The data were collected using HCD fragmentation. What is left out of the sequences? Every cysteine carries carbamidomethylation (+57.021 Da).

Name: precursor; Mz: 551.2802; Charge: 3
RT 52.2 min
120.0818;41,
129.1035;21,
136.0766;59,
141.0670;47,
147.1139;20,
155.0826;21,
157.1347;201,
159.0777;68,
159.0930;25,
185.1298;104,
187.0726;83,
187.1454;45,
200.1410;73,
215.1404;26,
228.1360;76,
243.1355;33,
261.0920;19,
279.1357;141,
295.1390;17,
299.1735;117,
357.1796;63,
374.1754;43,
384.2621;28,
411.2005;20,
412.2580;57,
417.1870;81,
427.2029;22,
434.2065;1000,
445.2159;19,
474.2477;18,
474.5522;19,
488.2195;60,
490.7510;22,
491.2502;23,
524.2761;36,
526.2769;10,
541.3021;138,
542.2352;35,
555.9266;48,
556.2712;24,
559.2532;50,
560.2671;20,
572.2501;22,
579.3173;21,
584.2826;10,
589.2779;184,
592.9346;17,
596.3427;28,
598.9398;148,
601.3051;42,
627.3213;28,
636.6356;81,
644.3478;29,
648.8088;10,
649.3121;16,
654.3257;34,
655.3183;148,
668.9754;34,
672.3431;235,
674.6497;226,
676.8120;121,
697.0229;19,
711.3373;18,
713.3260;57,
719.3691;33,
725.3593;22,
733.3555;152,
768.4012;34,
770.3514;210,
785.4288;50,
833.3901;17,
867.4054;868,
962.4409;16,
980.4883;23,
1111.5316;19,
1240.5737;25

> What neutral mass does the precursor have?
Neutral mass = 3 × (m/z − 1.00728) = 1650.819 Da.

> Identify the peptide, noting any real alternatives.
ALNIEMLPGYRDPY
Est. probability: 0.99

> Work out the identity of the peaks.
- 136.08: Imm-Y
- 155.08: internal PG
- 157.13: a2
- 185.13: b2
- 200.14: internal LN-CO
- 215.14: internal IE-CO
- 228.14: internal LN
- 243.14: internal IE
- 261.09: internal EM
- 279.14: y2
- 299.17: b3
- 357.18: internal NIE
- 374.18: internal IEM
- 384.26: a4
- 412.26: b4
- 434.21: y7²⁺
- 474.25: internal PGYR
- 488.22: internal NIEM
- 490.75: y8²⁺
- 491.25: y8²⁺+i
- 524.28: b5-NH3
- 541.30: b5
- 556.27: y9²⁺
- 589.28: internal PGYRD
- 644.35: a6
- 655.32: b6-NH3
- 672.34: b6
- 713.33: y5
- 768.40: b7-NH3
- 770.35: y6
- 785.43: b7
- 867.41: y7
- 980.49: y8
- 1111.53: y9
- 1240.57: y10